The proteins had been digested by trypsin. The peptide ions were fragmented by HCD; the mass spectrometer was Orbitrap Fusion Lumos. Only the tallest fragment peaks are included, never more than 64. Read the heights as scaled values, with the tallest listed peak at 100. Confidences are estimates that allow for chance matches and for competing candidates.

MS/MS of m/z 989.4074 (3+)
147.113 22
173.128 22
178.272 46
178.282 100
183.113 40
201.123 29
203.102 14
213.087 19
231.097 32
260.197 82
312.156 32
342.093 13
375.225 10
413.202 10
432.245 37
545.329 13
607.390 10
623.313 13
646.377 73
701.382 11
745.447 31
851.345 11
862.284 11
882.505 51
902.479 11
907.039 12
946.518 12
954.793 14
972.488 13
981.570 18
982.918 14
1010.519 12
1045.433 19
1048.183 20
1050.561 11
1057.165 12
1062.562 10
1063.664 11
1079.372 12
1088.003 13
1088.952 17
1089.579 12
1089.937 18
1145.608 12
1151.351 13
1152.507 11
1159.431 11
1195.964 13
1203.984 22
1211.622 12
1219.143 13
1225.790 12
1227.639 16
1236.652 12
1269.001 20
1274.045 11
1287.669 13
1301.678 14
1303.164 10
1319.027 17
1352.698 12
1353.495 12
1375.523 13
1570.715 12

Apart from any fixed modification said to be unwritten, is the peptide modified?
No reportable modification.

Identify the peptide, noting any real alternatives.
#1 VTETEDDSDSDSDDDEDDVHVTIGDIK: 99%

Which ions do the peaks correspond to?
147.11 is y1, 260.20 is y2, 375.23 is y3, 432.25 is y4, 545.33 is y5, 646.38 is y6, 745.45 is y7, 882.51 is y8, 981.57 is y9, 1211.62 is y11, 1570.72 is y14, 1045.43 is y19 2+, 1088.95 is y20 2+, 1203.98 is y22 2+, 1319.03 is y24 2+, 201.12 is b2, 183.11 is b2-H2O, 312.16 is b3-H2O, 413.20 is b4-H2O, 173.13 is a2, 203.10 is int. TE-CO, 213.09 is int. TE-H2O, 231.10 is int. TE

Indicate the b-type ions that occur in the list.
b2.

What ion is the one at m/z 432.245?
Identity of m/z 432.245: y4 - the last 4 residues (GDIK), charge 1+.

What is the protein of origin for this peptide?
Pre-mRNA 3'-end-processing factor FIP1 (FIP1L1, Q6UN15, Homo sapiens), residues 78 to 104; it is shared, with other genes numbering 1.